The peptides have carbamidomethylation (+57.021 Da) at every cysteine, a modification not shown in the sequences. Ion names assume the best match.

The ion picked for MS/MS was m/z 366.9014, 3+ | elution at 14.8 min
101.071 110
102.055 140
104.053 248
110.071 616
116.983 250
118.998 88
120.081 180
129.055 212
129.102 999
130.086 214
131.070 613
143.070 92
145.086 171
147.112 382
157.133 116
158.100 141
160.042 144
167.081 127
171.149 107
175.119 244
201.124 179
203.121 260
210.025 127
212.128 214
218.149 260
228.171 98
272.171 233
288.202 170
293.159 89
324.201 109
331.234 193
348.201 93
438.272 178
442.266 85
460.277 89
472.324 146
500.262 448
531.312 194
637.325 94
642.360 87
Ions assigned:
- y1-H2O, 129.102
- y1, 147.112
- y2, 218.149
- y1-NH3, 130.086
- y5, 531.312
- y3, 331.234
- y2-NH3, 201.124
- immonium E, 102.055
- immonium Q, 101.071
- b2, 228.171
- y4, 460.277
- y4-H2O, 442.266
Rank 1: VKVLQAELAK, probability 0.99
Monoisotopic mass: 1097.6808 Da
Precursor mass error: +1.4 ppm
Explained intensity: 34%
Cleavages seen: 6 of 9
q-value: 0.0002
Protein match: G kinase-anchoring protein 1 (Gkap1, Q9JMB0)
Location: 340-349
Taxon: Mus musculus
Neutral mass: 1097.682 Da
Order taken from the database: V1-K2, V3-Q5

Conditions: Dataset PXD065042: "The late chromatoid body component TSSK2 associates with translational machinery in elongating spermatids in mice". Species: Mus musculus. Sample conditions: strain: C57BL/6; material: testis lysate; treatment: anti-TSSK2 immunoprecipitation; extract: co-immunoprecipitation on Protein G beads. Protein cleavage by trypsin. How were the spectra acquired? On Q Exactive HF, using HCD.